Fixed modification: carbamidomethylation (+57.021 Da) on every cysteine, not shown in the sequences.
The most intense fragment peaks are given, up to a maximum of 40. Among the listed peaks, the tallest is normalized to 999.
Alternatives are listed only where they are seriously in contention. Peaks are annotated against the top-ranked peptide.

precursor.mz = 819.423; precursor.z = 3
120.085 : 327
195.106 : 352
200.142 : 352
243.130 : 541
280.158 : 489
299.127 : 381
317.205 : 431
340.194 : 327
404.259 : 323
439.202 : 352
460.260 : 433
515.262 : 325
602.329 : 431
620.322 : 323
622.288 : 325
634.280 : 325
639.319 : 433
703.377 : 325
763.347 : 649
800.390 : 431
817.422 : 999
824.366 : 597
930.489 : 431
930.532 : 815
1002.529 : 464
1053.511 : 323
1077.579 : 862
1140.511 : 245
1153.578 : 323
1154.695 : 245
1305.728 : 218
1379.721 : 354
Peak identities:
817.422,y8
1077.579,y10
639.319,b7-H2O
602.329,y6
800.390,y8-NH3
930.489,y9
439.202,int. YFQ
515.262,b5
703.377,y7
Suggested sequence: AVLACAAGYFQNLFLNTGLDAAR 90%
Modifications: only the fixed ones | Elemental formula: C110H170N30O32S | Monoisotopic mass: 2455.2318 Da | Share of listed intensity explained: 33% | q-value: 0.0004 | Source protein: Zinc finger and BTB domain-containing protein 39 (ZBTB39, O15060) | Residues: 46-68 | Taxon: Homo sapiens | Order taken from the database: A1-C5, A6-L13, G18-R23

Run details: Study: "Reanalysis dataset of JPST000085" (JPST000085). The sample is from Homo sapiens. Sample conditions: strain: 585A1 induced pluripotent stem cell line; material: cells. The proteins were cleaved with trypsin. Instrument | TripleTOF 5600.